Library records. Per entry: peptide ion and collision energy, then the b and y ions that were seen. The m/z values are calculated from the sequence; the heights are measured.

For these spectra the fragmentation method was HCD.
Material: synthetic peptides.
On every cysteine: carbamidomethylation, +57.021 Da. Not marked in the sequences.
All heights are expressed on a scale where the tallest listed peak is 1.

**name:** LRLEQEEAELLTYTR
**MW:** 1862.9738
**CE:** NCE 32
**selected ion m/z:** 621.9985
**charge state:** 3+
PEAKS
175.1190;0.110 <y1>
270.1924;0.050 <b2>
276.1666;0.080 <y2>
320.6925;0.030 <b5++>
327.1845;0.010 <y5++>
383.2765;0.020 <b3>
385.2138;0.050 <b6++>
439.2299;0.320 <y3>
449.7351;0.110 <b7++>
485.2536;0.110 <b8++>
512.3191;0.130 <b4>
540.2776;1.000 <y4>
549.7749;0.070 <b9++>
606.3170;0.020 <b10++>
640.3777;0.170 <b5>
653.3617;0.870 <y5>
713.3828;0.020 <b12++>
766.4457;0.420 <y6>
769.4203;0.260 <b6>
895.4883;0.230 <y7>
898.4629;0.360 <b7>
966.5255;0.180 <y8>
969.5000;0.280 <b8>
1095.5681;0.030 <y9>
1098.5426;0.640 <b9>
1211.6266;0.170 <b10>
1224.6107;0.010 <y10>

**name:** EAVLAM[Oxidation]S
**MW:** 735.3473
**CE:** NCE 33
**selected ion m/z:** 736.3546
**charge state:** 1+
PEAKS
201.0870;0.650 <b2>
253.0853;0.760 <y2>
300.1554;1.000 <b3>
324.1224;0.570 <y3>
413.2395;0.220 <b4>
437.2065;0.160 <y4>
484.2766;0.170 <b5>

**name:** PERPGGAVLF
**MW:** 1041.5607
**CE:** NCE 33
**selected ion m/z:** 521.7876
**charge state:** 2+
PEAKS
166.0863;0.330 <y1>
227.1026;0.010 <b2>
279.1703;0.210 <y2>
333.1719;0.120 <b7++>
382.7061;0.190 <b8++>
383.2037;0.110 <b3>
439.2481;0.040 <b9++>
594.2994;0.020 <b6>
665.3365;0.530 <b7>
764.4050;1.000 <b8>
816.4727;0.020 <y8>
877.4890;0.250 <b9>
945.5153;0.020 <y9>

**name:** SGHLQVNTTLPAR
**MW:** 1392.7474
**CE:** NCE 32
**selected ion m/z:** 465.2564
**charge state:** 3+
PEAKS
172.1080;0.150 <y3++>
175.1190;0.220 <y1>
228.6501;0.020 <y4++>
246.1561;0.070 <y2>
262.1348;0.020 <b5++>
282.1197;0.200 <b3>
343.2088;1.000 <y3>
368.6905;0.020 <b7++>
395.2037;0.140 <b4>
419.2143;0.030 <b8++>
456.2929;0.400 <y4>
523.2623;0.310 <b5>
557.3406;0.290 <y5>
622.3307;0.200 <b6>
658.3882;0.160 <y6>
736.3737;0.080 <b7>
772.4312;0.050 <y7>
837.4213;0.010 <b8>

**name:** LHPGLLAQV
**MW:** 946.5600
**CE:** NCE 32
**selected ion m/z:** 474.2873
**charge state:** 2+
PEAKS
118.0863;0.370 <y1>
203.1159;0.030 <b4++>
246.1448;0.150 <y2>
251.1503;0.690 <b2>
316.2000;0.100 <b6++>
317.1819;0.030 <y3>
348.2030;0.020 <b3>
351.7185;0.250 <b7++>
405.2245;0.090 <b4>
415.7478;0.030 <b8++>
518.3085;0.620 <b5>
631.3926;1.000 <b6>
697.4243;0.070 <y7>
702.4297;0.680 <b7>
830.4883;0.230 <b8>

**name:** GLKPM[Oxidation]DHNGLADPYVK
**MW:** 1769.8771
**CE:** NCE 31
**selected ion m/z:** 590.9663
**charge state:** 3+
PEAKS
147.1128;0.160 <y1>
171.1128;0.040 <b2>
246.1812;0.200 <y2>
299.2078;0.020 <b3>
398.1945;0.040 <b7++>
409.2445;0.040 <y3>
455.2160;0.100 <b8++>
483.7267;0.130 <b9++>
506.2973;1.000 <y4>
540.2687;0.060 <b10++>
557.2880;0.020 <y10++>
575.7873;0.030 <b11++>
621.3243;0.050 <y5>
633.3008;0.410 <b12++>
658.3229;0.020 <b6>
681.8271;0.080 <b13++>
688.3192;0.020 <y12++>
692.3614;0.120 <y6>
736.8456;0.390 <y13++>
763.3588;0.050 <b14++>
795.3818;0.030 <b7>
800.8931;0.080 <y14++>
805.4454;0.030 <y7>
862.4669;0.100 <y8>
976.5098;0.060 <y9>
1113.5687;0.010 <y10>
1265.5942;0.020 <b12>

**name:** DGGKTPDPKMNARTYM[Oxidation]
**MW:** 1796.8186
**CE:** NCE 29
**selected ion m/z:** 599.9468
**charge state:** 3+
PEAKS
166.0532;0.020 <y1>
358.1721;0.050 <b4>
459.2198;0.090 <b5>
515.7441;0.040 <y8++>
556.2725;0.050 <b6>
564.2704;1.000 <y9++>
586.2654;0.010 <y4>
670.3103;0.040 <y11++>
671.2995;0.390 <b7>
720.8341;0.040 <y12++>
771.3454;0.040 <y6>
902.3859;0.090 <y7>

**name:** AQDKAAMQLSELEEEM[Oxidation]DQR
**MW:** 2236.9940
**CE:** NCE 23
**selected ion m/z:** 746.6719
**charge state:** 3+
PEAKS
175.1190;0.180 <y1>
200.1030;0.080 <b2>
303.1775;0.270 <y2>
418.2045;0.190 <y3>
422.7027;0.230 <b8++>
479.2448;0.270 <b9++>
514.2620;0.210 <b5>
522.7607;0.260 <b10++>
533.2295;0.220 <y8++>
565.2399;0.320 <y4>
585.2991;0.150 <b6>
587.2820;0.620 <b11++>
641.2668;0.070 <y10++>
643.8241;0.410 <b12++>
694.2825;0.540 <y5>
708.3454;0.440 <b13++>
716.3396;0.270 <b7>
772.8667;0.080 <b14++>
823.3251;0.870 <y6>
837.3880;0.080 <b15++>
844.3982;0.410 <b8>
952.3677;1.000 <y7>
957.4822;0.300 <b9>
1019.9564;0.160 <y17++>
1044.5143;0.070 <b10>
1065.4517;0.430 <y8>
1173.5569;0.420 <b11>
1194.4943;0.230 <y9>
1281.5264;0.190 <y10>

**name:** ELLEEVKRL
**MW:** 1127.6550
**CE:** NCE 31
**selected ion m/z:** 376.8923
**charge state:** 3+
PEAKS
132.1019;0.033 <y1>
243.1339;0.411 <b2>
258.1868;0.211 <y4++>
288.2030;0.244 <y2>
322.7081;0.044 <y5++>
387.2294;0.544 <y6++>
416.2980;0.567 <y3>
443.7715;0.611 <y7++>
515.3664;0.611 <y4>
644.4090;1.000 <y5>
773.4516;0.733 <y6>

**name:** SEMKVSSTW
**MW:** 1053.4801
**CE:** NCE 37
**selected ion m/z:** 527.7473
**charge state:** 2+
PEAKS
205.0972;1.000 <y1>
217.0819;0.620 <b2>
306.1448;0.280 <y2>
348.1224;0.110 <b3>
375.1786;0.040 <b7++>
393.1768;0.010 <y3>
476.2173;0.090 <b4>
575.2858;0.250 <b5>
579.2773;0.030 <y5>
662.3178;0.120 <b6>
707.3723;0.130 <y6>
749.3498;0.050 <b7>
838.4128;0.160 <y7>
850.3975;0.040 <b8>

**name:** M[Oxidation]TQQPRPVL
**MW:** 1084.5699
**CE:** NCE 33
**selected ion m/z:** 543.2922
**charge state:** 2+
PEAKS
132.1019;0.040 <y1>
249.0903;0.150 <b2>
328.2231;0.060 <y3>
377.1489;0.090 <b3>
379.6843;0.020 <b6++>
484.3242;0.050 <y4>
505.2075;0.050 <b4>
581.3770;1.000 <y5>
709.4355;0.340 <y6>
758.3614;0.040 <b6>
837.4941;0.380 <y7>
938.5418;0.120 <y8>